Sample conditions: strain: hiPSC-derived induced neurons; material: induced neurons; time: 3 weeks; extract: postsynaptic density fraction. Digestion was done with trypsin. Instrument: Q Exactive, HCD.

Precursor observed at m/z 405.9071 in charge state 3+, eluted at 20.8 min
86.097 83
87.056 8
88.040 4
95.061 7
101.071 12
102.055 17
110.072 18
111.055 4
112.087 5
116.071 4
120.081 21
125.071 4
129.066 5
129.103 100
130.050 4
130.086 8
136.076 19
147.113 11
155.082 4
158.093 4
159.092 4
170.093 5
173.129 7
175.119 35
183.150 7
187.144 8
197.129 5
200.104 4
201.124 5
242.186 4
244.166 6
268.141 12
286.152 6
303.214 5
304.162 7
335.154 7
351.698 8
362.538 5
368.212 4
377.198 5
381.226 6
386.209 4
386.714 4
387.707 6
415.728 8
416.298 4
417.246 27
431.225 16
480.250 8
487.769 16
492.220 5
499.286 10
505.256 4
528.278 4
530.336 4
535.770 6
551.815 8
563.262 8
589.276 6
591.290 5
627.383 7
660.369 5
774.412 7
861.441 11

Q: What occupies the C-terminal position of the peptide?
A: Arginine, written R.

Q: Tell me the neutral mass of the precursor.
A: 1214.699 Da, where the mass equals 3 times (m/z − 1.00728).

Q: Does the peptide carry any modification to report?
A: The answer is no.

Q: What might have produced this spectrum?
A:
1. LKLSNDEIKR 99%

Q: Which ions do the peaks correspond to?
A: 86.097 imm. L/I | 87.056 imm. N | 88.040 imm. D | 102.055 imm. E | 112.087 imm. R-NH3 | 158.093 y(1)-NH3 | 175.119 y(1) | 242.186 b(2) | 303.214 y(2) | 368.212 y(9)(3+) | 387.707 y(6)(2+) | 416.298 y(3) | 431.225 y(7)(2+) | 487.769 y(8)(2+) | 551.815 y(9)(2+) | 660.369 y(5) | 774.412 y(6) | 861.441 y(7)